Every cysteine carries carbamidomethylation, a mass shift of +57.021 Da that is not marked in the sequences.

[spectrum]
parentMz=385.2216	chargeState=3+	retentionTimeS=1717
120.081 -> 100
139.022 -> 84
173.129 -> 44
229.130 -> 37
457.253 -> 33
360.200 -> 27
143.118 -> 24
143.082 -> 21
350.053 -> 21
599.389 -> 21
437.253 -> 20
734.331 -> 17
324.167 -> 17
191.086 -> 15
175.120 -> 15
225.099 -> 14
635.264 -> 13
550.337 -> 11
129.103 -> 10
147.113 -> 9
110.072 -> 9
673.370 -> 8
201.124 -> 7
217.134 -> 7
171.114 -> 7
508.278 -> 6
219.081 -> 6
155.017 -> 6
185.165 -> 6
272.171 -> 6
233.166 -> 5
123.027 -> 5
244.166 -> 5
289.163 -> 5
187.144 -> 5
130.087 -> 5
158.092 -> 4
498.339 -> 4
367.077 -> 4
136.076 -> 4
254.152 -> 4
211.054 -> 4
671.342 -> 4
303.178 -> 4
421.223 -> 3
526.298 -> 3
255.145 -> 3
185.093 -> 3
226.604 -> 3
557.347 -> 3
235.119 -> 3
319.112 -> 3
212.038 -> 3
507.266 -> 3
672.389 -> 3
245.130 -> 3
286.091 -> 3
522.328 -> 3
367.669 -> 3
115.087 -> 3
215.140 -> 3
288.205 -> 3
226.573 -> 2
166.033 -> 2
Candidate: SHVLLFPGGAR
Chance of being right: 99%
Alternative assignments: none found
Molecular formula: C53H84N16O13 | Calculated monoisotopic mass: 1152.6404 Da | Mass error: +2.2 ppm | Bond coverage: 8 of 10 | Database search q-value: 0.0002 | Organism: Arabidopsis thaliana | Neutral mass: 1152.643 Da | Stretches of unproven order: S1-H2, G9-A10
Ion assignments:
ion	m/z
imm. H	110.072
imm. F	120.081
y1-NH3	158.092
y1	175.120
b2	225.099
y5(2+)	229.130
y3	303.178
b3	324.167
y4	360.200
b4	437.253
y5	457.253
b5	550.337

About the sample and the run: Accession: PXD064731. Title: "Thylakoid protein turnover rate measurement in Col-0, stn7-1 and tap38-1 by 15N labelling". Species of origin: Arabidopsis thaliana. Sample conditions: strain: Col-0; genotype: wild type; treatment: 15N metabolic labelling. Digest: trypsin. Spectra from Orbitrap Exploris 240, fragmentation method HCD.